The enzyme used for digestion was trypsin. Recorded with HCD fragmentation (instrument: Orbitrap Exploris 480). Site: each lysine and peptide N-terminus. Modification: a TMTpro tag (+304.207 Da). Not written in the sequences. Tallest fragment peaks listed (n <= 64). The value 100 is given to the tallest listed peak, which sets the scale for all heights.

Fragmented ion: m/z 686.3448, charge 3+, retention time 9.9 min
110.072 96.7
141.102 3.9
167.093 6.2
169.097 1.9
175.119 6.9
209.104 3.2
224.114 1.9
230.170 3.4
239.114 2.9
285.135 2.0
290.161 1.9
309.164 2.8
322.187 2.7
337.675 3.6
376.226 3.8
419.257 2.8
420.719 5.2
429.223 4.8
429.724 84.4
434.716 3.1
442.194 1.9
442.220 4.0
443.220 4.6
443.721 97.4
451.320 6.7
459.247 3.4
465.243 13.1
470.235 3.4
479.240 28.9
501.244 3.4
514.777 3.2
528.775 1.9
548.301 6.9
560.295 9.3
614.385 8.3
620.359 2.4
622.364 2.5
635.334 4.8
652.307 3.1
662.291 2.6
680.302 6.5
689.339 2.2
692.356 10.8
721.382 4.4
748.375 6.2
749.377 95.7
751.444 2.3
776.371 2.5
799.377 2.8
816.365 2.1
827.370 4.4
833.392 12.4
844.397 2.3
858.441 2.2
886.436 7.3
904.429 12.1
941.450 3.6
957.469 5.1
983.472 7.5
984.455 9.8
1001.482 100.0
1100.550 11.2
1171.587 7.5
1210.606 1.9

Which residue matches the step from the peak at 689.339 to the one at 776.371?
Observed difference: 87.032. Matching residue: serine (S). Residue mass: 87.032.

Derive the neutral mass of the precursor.
(m/z − 1.00728) × 3 = 2056.013 Da.

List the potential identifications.
1. NESGGHAVPAGSETHFR 99%

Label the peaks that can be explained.
110.072 = imm H, 141.102 = int PA-CO, 169.097 = int PA, 175.119 = y1+, 209.104 = int HA, 239.114 = int TH, 285.135 = int HF, 322.187 = y2+, 419.257 = b1+, 434.716 = b6-H2O++, 442.194 = int PAGSE, 442.220 = y3-NH3+, 443.721 = b6++, 459.247 = y3+, 470.235 = b7-H2O++, 479.240 = b7++, 501.244 = y9++, 528.775 = b8++, 548.301 = b2+, 560.295 = y4+, 635.334 = b3+, 689.339 = y5+, 692.356 = b4+, 721.382 = a5+, 749.377 = b5+, 776.371 = y6+, 816.365 = y7-NH3+, 833.392 = y7+, 858.441 = a6+, 886.436 = b6+, 904.429 = y8+, 957.469 = b7+, 983.472 = y9-H2O+, 984.455 = y9-NH3+, 1001.482 = y9+, 1100.550 = y10+, 1171.587 = y11+

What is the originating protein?
BolA-like protein 1 (Bola1, Q9D8S9), residues 53 to 69.

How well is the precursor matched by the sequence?
The calculated m/z is 686.3422, so the error is +3.8 ppm.

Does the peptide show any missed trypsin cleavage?
Missed sites: 0.

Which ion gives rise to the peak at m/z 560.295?
The identity of the m/z 560.295 peak is y4+: the last 4 residues (THFR), charge 1+.